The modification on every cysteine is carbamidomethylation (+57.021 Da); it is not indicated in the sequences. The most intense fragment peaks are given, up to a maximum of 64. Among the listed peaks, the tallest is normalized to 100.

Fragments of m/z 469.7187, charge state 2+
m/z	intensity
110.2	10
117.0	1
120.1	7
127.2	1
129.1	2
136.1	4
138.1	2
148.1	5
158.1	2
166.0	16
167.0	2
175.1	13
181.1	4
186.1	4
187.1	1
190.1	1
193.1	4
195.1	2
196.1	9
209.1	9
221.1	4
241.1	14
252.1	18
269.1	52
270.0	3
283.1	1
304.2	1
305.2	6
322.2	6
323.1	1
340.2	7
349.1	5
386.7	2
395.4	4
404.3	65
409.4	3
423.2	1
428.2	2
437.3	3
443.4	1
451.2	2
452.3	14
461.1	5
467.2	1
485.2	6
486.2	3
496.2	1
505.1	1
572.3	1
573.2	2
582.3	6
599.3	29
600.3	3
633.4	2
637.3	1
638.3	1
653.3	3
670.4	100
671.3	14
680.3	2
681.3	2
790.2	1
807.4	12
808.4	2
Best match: MHANYFR
Match confidence: 99%
Lower-ranked matches: none
Modified residues: none
Formula: C42H59N13O10S
Monoisotopic mass: 937.4229 Da
Mass error: -0.0 ppm
Explained intensity: 72%
Backbone bonds with an ion: 5 of 6
Residues whose order the peaks leave open: Y5-F6
Identified fragments:
* 175.1 = y1+
* 485.2 = y3+
* 599.3 = y4+
* 670.4 = y5+
* 807.4 = y6+
* 404.3 = y6++
* 269.1 = b2+
* 340.2 = b3+
* 158.1 = y1-NH3+
* 305.2 = y2-NH3+
* 582.3 = y4-NH3+
* 653.3 = y5-NH3+
* 252.1 = b2-NH3+
* 437.3 = b4-NH3+
* 241.1 = a2+
* 110.2 = H immonium
* 120.1 = F immonium
* 136.1 = Y immonium
* 671.3 = y5+ M+1
* 808.4 = y6+ M+1

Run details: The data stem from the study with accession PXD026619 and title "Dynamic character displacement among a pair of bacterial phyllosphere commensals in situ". Organisms in this study: Rhizobium sp. Leaf68 and Sphingomonas sp. Leaf257. Peptides were produced with trypsin as the protease. Instrument and fragmentation method: Orbitrap Fusion, HCD. Expect fragment mass errors of up to 0.5 m/z.